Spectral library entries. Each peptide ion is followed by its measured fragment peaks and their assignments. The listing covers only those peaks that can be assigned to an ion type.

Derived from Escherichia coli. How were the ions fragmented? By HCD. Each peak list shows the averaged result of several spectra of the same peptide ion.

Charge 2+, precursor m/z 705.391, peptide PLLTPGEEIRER
175.1194 | 67 y1
183.1495 | 67 a2
211.1444 | 100 b2
324.2285 | 46 b3
407.2663 | 19 b4-H2O
425.2761 | 34 b4
493.2577 | 49 y8^2+
543.7808 | 27 y9^2+
573.3497 | 16 y4
600.3234 | 38 y10^2+
656.8672 | 18 y11^2+
696.3884 | 51 p-H2O^2+
696.8835 | 54 p-NH3^2+
968.4816 | 43 y8-NH3
985.5059 | 100 y8
1086.5500 | 24 y9
1199.6356 | 14 y10
1235.6621 | 21 b11
Confidence: almost certain, 99%

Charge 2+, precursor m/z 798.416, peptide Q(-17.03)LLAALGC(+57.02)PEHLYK
110.0717 | 9 immonium H
129.1025 | 14 y1-H2O
130.0865 | 10 y1-NH3
136.0758 | 12 immonium Y
147.1130 | 19 y1
197.1286 | 12 a2
199.1079 | 13 internal-PE-CO
227.1026 | 30 internal-PE
310.1760 | 11 y2
310.2126 | 11 a3
338.2075 | 82 b3
381.2499 | 9 a4
409.2446 | 100 b4
477.2463 | 6 internal-PEHL
480.2821 | 47 b5
560.3200 | 12 y4
786.4148 | 31 y6
946.4453 | 10 y7
1003.4668 | 54 y8
1116.5511 | 26 y9
1187.5878 | 16 y10
1258.6272 | 6 y11
Confidence: almost certain, 99%